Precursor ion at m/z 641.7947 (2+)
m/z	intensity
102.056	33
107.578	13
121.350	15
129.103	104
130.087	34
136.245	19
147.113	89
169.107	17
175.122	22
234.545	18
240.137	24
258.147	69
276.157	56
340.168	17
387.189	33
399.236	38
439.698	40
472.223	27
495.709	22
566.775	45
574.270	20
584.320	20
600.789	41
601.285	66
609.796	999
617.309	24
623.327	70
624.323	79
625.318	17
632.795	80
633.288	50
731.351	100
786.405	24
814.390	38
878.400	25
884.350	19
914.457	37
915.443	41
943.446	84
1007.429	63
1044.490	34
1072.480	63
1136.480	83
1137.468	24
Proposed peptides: {"RIESMNM[Oxidation]EEK": 0.99}
Mass error: +4.3 ppm | Bond coverage: 6 of 9 | Observed mass: 1281.575 Da
Fragment annotation: 609.796 -> precursor-CH4SO²⁺, 129.103 -> y1-H2O, 731.351 -> b6, 147.113 -> y1, 1136.480 -> b9, 632.795 -> precursor-H2O²⁺, 258.147 -> y2-H2O, 1072.480 -> b9-CH4SO, 1007.429 -> b8, 276.157 -> y2, 633.288 -> precursor-NH3²⁺, 439.698 -> b7²⁺, 399.236 -> b3, 814.390 -> b7-CH4SO, 130.087 -> y1-NH3, 102.056 -> E immonium, 387.189 -> y3-H2O, 878.400 -> b7, 617.309 -> b5, 495.709 -> b8-NH3²⁺, 884.350 -> y7

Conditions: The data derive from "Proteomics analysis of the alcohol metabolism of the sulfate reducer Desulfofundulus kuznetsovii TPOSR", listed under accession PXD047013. The sample was taken from Desulfofundulus sp. TPOSR. Sample details: strain: TPOSR (DSM 110707); genome: GCF_011393055.1; material: cells; treatment: lactate (20 mM) as electron donor; time: mid-exponential phase. Proteins were digested with trypsin. Mass spectrometer Orbitrap Exploris 480, fragmentation HCD.